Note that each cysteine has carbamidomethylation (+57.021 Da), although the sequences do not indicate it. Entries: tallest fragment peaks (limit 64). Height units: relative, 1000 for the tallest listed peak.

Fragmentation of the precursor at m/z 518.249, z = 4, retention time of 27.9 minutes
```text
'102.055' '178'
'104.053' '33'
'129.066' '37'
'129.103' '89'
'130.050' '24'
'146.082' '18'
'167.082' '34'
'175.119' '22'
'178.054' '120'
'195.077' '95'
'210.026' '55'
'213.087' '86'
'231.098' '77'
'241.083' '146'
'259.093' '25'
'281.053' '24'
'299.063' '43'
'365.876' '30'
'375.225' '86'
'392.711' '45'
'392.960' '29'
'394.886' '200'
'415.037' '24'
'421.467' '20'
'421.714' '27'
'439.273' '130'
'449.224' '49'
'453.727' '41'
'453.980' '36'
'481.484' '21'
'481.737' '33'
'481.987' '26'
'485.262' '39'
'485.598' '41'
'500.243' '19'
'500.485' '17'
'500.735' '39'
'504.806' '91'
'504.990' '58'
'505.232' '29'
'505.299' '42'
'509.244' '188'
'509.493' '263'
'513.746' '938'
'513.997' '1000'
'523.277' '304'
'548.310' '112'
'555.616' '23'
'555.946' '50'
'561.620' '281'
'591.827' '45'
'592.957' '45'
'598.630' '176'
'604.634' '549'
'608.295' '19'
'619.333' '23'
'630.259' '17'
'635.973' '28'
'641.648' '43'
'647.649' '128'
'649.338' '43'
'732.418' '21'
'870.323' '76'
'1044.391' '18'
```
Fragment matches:
y_1 +R 175.119
y_6++ 375.225
y_7++ +K 439.273
y_9++ +SM 548.310
y_9+++ 365.876
y_10++ +S 591.827
y_10+++ 394.886
y_11++ +D 649.338
y_12+++ +R 485.262
y_13+++ +N 523.277
y_14+++ +D 561.620
y_14++++ 421.467
y_15+++ +E 604.634
y_15++++ 453.727
y_16+++ +E 647.649
b_2 +EE 259.093
y_5-NH3 619.333
y_6-NH3 732.418
b_2-H2O 241.083
b_7-H2O 870.323
b_9-H2O 1044.391
a_1 102.055
a_2 231.098
precursor-H2O++++ 513.746
precursor-NH3++++ 513.997
immonium M 104.053
y_14++++ 13C 421.714
y_15++++ 13C 453.980
y_12+++ 13C 485.598
Sequence: EEEDNRDSSMKLSFRAR
Probability correct: 0.99
Elemental formula: C83H136N28O32S
Calculated mass: 2068.9596 Da
Share of listed intensity explained: 70%
Backbone bonds with an ion: 11 of 16
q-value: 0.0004
Residues the ladder does not order: S9-M10, L12-A16

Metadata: The sample was obtained from Homo sapiens. Experimental condition: genotype: wild type. The analysis was done without digesting the sample with a protease. The instrument was Orbitrap Exploris 480.